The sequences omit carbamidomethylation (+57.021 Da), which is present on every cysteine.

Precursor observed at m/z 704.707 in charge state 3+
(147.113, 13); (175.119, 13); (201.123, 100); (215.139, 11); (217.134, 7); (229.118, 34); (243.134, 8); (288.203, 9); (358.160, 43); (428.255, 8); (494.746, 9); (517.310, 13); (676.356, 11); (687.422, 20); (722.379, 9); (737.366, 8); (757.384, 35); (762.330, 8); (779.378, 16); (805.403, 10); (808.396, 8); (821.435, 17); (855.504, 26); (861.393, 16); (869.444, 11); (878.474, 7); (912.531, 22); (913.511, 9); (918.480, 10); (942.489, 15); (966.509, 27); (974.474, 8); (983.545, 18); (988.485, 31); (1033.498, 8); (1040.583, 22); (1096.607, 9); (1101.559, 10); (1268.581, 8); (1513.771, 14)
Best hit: DIEIKPSVELPFNTFNVK + a sodium ion in place of a proton (+21.982 Da) (site open) - strong, 90%
Assignments:
(147.113, 13) (y1); (175.119, 13) (?); (201.123, 100) (a2); (215.139, 11) (int. IE-CO); (217.134, 7) (?); (229.118, 34) (b2); (243.134, 8) (int. IE); (288.203, 9) (?); (358.160, 43) (b3); (428.255, 8) (?); (494.746, 9) (?); (517.310, 13) (?); (676.356, 11) (?); (687.422, 20) (?); (722.379, 9) (y6); (737.366, 8) (?); (757.384, 35) (y13^2); (762.330, 8) (?); (779.378, 16) (?); (805.403, 10) (?); (808.396, 8) (?); (821.435, 17) (y14^2); (855.504, 26) (?); (861.393, 16) (?); (869.444, 11) (y7); (878.474, 7) (?); (912.531, 22) (?); (913.511, 9) (?); (918.480, 10) (?); (942.489, 15) (y16^2); (966.509, 27) (y8); (974.474, 8) (?); (983.545, 18) (?); (988.485, 31) (?); (1033.498, 8) (b9); (1040.583, 22) (?); (1096.607, 9) (?); (1101.559, 10) (?); (1268.581, 8) (?); (1513.771, 14) (y13)

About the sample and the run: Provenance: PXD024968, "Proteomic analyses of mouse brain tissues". Sample origin: Mus musculus. Proteolysis was carried out with trypsin. The spectra come from Q Exactive HF, and fragmentation was by HCD.